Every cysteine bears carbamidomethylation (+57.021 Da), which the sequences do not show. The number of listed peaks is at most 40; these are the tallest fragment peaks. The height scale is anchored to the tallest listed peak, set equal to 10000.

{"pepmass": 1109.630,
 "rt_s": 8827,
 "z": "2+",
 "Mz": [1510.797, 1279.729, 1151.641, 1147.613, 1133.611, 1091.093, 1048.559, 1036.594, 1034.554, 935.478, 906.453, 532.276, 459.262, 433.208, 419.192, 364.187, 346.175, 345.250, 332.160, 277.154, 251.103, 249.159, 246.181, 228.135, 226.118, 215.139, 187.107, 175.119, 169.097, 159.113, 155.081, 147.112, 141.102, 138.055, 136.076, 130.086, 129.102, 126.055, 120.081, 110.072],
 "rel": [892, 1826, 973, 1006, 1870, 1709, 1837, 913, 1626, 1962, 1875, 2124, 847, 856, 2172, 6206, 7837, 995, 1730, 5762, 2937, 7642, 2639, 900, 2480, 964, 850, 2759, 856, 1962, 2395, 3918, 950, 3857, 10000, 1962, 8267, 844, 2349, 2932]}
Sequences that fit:
* LYSVSYLLKDKGEYTLVVK (90%)
PTMs: none | Calculated mass: 2217.2297 Da | Cleavages seen: 8 of 18 | Taxon: Homo sapiens | Order not shown by the fragments: L1-Y2, V4-L8, K11-L16
Fragment assignments:
| m/z | ion |
|---|---|
| 129.102 | y1-H2O |
| 130.086 | y1-NH3 |
| 136.076 | Imm-Y |
| 147.112 | y1 |
| 159.113 | int. SV-CO |
| 169.097 | int. SV-H2O |
| 187.107 | int. SV |
| 215.139 | int. TL |
| 246.181 | y2 |
| 249.159 | a2 |
| 251.103 | int. YS |
| 277.154 | b2 |
| 345.250 | y3 |
| 346.175 | b3-H2O |
| 364.187 | b3 |
| 532.276 | b5-H2O |
| 1036.594 | y9 |
| 1133.611 | y10-H2O |
| 1151.641 | y10 |
| 1279.729 | y11 |

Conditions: The specimen is from Homo sapiens. Sample details: material: fibroblast cells; treatment: interleukin 1-beta; extract: nuclear protein fraction; method: data-dependent LC-MS/MS, Q Exactive, label-free. The peptides come from proteins digested with trypsin. Spectra were acquired by HCD fragmentation.